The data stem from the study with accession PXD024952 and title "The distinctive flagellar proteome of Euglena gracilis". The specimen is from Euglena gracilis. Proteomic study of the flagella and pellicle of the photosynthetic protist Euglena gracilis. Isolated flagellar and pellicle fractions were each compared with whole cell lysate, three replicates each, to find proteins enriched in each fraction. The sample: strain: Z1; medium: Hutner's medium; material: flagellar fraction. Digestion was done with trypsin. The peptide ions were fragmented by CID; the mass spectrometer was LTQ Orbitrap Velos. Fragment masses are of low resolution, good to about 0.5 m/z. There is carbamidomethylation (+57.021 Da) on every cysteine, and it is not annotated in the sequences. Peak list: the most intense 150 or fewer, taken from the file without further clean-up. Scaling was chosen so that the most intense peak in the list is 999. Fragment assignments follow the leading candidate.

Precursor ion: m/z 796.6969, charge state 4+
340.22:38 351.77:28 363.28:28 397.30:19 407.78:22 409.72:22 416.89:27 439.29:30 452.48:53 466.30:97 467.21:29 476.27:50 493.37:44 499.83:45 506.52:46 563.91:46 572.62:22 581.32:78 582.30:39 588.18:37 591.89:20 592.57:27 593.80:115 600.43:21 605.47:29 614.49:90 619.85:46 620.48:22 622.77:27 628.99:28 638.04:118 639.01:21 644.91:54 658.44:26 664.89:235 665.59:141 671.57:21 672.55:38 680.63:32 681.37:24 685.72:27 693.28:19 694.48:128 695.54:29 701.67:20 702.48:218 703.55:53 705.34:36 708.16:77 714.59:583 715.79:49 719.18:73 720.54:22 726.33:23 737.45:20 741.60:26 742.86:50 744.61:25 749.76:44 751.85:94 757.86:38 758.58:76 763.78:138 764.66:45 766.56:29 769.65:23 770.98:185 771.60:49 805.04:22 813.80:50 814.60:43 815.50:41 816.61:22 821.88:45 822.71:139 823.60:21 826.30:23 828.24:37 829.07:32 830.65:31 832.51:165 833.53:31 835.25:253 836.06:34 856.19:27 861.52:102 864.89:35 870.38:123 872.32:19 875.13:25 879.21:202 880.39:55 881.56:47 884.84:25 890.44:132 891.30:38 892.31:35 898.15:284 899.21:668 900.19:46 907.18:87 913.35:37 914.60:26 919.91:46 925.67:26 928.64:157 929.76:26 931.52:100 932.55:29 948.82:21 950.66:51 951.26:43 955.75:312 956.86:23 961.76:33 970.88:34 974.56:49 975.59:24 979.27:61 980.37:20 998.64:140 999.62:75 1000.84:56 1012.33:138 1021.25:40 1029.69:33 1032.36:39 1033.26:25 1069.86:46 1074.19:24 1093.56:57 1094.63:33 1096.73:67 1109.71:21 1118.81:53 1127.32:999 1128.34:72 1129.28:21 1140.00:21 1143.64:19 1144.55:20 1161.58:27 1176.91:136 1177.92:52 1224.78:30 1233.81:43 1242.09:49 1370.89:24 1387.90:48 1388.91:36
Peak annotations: 605.47: y5, 702.48: y6, 998.64: y9, 614.49: y11^2, 664.89: y12^2, 714.59: y13^2, 770.98: y14^2, 835.25: y15^2, 899.21: y16^2, 955.75: y17^2, 1012.33: y18^2, 1127.32: y20^2, 751.85: y20^3, 1176.91: y21^2, 898.15: y24^3, 493.37: b4, 832.51: b7, 931.52: b8, 466.30: b8^2, 1161.58: b10, 638.04: b11^2, 694.48: b12^2, 879.21: b15^2, 928.64: b16^2, 822.71: b14^2 or y22^3, 870.38: b15-H2O^2 or b15-NH3^2, 703.55: y6 isotope, 833.53: b7 isotope, 932.55: b8 isotope, 999.62: y9 isotope
Candidate: QHNIPELVN(deam)DLIQQLVTTKPAQPVAFLR
Certainty: good, 95%
PTMs: deamidation on N9; Calculated monoisotopic mass: 3182.7452 Da; Mass error: +4.2 ppm; Explained intensity: 55%; Cleavages seen: 14 of 27; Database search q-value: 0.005; Source protein: phosphopyruvate hydratase (eno29, Q9LEK6); Residues: 20-47; Neutral mass: 3182.758 Da; Stretches of unproven order: Q1-I4, P5-L7, N9-D10, T18-K19, P20-Q22, V24-R28